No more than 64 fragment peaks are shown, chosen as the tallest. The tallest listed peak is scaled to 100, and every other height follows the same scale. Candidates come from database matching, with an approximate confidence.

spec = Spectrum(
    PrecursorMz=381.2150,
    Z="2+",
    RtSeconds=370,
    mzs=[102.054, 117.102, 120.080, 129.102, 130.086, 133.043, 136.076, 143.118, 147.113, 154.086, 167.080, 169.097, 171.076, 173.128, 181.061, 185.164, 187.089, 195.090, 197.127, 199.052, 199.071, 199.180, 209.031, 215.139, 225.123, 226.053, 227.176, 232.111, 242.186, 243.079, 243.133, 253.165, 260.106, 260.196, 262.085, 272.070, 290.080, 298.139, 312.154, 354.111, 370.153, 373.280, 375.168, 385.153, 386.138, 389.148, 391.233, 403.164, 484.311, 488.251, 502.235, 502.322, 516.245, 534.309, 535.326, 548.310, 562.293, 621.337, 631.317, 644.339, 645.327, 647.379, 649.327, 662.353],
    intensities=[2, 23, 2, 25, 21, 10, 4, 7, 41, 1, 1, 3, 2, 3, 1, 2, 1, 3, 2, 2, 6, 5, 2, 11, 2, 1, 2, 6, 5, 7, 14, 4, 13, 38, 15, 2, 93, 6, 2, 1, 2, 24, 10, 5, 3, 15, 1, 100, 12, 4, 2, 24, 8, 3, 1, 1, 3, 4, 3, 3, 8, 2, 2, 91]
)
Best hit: MAGELIK (leaning, 80%)
Peak labels: y1 = 147.11, y2 = 260.20, y3 = 373.28, y4 = 502.32, b3 = 260.11, b4 = 389.15, b5 = 502.24, y1-H2O = 129.10, y1-NH3 = 130.09, y2-H2O = 242.19, y4-H2O = 484.31, a3 = 232.11, imm. E = 102.05

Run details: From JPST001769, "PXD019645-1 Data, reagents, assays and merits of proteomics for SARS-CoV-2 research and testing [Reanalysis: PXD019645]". Proteins were digested with trypsin. The mass spectrometer was Orbitrap Fusion Lumos.